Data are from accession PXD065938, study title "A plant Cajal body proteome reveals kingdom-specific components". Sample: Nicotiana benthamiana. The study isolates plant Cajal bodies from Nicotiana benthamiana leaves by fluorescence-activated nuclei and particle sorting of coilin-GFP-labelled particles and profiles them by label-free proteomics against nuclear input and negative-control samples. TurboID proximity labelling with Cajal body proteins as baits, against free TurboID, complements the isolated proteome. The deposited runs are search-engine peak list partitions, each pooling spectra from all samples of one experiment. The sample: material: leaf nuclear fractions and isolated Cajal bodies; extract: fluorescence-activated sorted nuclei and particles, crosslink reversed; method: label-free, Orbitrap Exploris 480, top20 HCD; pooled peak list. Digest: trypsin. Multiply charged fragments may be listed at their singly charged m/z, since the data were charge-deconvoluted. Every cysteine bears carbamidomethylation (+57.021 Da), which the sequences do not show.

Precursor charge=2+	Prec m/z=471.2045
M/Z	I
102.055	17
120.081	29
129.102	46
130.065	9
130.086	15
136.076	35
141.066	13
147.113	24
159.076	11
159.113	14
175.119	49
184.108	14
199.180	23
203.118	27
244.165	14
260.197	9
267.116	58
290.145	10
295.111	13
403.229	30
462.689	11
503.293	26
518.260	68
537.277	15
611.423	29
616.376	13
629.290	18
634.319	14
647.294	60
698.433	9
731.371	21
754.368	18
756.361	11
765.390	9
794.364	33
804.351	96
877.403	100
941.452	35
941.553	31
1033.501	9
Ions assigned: {"y(1)": 175.12, "y(2)": 290.15, "y(3)": 403.23, "y(4)": 518.26, "y(5)": 647.29, "y(6)": 794.36, "b(2)": 295.11, "y(5)-H2O": 629.29, "a(2)": 267.12, "precursor-NH3^2": 462.69, "Imm-E": 102.06, "Imm-F": 120.08}
Plausible peptides:
- M[Oxidation]FEDIDR - very high, 99%
Formula: C39H60N10O15S; Theoretical neutral mass: 940.3960 Da; Matched intensity: 36%; Backbone bonds with an ion: 6 of 6; Measured neutral mass: 940.394 Da; Stretches of unproven order: none